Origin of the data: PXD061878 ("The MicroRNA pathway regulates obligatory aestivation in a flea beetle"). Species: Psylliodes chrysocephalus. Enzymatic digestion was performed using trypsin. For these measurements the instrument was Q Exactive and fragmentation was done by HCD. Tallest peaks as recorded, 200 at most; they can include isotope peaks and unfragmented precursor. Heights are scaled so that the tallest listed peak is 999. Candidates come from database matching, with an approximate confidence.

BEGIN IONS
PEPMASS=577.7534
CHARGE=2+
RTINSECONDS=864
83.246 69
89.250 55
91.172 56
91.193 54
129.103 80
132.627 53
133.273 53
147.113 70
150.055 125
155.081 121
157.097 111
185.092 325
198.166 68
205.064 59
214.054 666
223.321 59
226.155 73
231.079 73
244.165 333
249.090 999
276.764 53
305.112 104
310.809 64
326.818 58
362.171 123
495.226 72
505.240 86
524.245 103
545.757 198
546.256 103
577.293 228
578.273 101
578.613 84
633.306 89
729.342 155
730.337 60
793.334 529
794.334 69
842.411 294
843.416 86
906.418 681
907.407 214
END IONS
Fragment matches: 249.090 -> b2; 906.418 -> y7; 793.334 -> y6; 244.165 -> y2; 185.092 -> b2-CH4SO; 545.757 -> parent-CH4SO++; 362.171 -> b3; 546.256 -> parent-CH4SO++ isotope; 633.306 -> y5; 505.240 -> y4; 129.103 -> y1-H2O; 231.079 -> b2-H2O; 226.155 -> y2-H2O; 147.113 -> y1; 794.334 -> y6 isotope
Possible peptides:
#1 TM(ox)IC(cam)QNM(ox)PK (confidence 99%)
PTMs: oxidation on M2, carbamidomethylation on C4 and oxidation on M7
Monoisotopic mass: 1153.4930 Da
Precursor mass error: -0.6 ppm
Intensity explained: 54%
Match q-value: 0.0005
From protein: Uncharacterized protein (PSYICH_LOCUS2493, A0A9P0CHA6)
Residues whose order the peaks leave open: T1-M2, N6-M7